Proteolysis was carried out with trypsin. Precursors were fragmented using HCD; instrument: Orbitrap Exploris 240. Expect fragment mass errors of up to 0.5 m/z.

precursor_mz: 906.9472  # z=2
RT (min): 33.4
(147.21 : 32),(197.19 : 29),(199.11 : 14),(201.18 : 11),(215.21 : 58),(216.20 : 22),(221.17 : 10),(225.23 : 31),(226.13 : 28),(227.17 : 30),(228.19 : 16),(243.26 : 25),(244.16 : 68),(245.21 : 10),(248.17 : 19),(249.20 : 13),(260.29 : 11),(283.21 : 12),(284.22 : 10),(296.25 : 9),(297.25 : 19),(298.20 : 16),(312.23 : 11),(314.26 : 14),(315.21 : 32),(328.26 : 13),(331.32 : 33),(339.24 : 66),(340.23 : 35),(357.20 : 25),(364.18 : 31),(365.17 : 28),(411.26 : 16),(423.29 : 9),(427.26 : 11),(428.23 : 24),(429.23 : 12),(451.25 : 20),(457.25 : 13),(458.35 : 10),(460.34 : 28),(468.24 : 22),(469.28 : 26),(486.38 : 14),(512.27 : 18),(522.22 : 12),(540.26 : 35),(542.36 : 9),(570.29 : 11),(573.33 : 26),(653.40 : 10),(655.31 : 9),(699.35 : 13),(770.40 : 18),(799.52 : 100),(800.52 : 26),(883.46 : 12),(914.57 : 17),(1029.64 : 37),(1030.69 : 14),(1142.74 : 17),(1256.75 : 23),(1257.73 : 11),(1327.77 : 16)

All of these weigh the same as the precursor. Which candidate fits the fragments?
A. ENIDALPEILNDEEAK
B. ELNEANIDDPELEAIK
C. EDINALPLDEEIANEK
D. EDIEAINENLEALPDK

ELNEANIDDPELEAIK, candidate B. b and y ions that find a matching peak: 3 for A, 15 for B, 2 for C and 4 for D.

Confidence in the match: almost certain
Marked peaks: [(147.21, "y1"), (215.21, "a2"), (225.23, "b2-H2O"), (243.26, "b2"), (260.29, "y2"), (314.26, "y3-NH3"), (331.32, "y3"), (339.24, "b3-H2O"), (357.20, "b3"), (460.34, "y4"), (468.24, "b4-H2O"), (469.28, "b4-NH3"), (486.38, "b4"), (540.26, "b5-NH3"), (573.33, "y5"), (653.40, "b6-H2O"), (799.52, "y7"), (800.52, "y7 isotope"), (914.57, "y8"), (1029.64, "y9"), (1030.69, "y9 isotope"), (1142.74, "y10"), (1256.75, "y11"), (1257.73, "y11 isotope"), (1327.77, "y12")]